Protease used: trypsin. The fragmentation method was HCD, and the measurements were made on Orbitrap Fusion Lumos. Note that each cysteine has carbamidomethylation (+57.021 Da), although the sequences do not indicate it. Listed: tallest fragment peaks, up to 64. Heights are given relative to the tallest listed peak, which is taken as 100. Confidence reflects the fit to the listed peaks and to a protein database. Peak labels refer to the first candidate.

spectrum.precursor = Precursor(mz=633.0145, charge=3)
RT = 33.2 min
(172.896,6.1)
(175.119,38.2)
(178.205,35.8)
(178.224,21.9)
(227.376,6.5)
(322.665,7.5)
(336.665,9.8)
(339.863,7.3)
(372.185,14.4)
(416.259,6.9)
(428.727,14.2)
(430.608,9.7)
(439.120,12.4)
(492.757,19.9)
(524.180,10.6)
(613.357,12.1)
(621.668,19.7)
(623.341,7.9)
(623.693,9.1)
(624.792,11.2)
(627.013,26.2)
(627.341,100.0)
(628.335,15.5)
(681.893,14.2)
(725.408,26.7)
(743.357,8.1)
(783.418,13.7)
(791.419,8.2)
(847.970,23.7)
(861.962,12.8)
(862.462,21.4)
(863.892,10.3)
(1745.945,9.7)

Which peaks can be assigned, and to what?
  175.119 y1
  416.259 y3
  613.357 y10++
  681.893 y11++
  725.408 y12++
  336.665 b6++
  743.357 b7
  372.185 b7++
  428.727 b8++
  492.757 b9++
  861.962 b15++
  783.418 y6-NH3
  627.013 precursor-H2O+++
  627.341 precursor-NH3+++
  862.462 b15++ 13C

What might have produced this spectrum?
SGFRSHALQLNNRQIR - 0.99

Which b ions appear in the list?
b6, b7, b8, b9 and b15.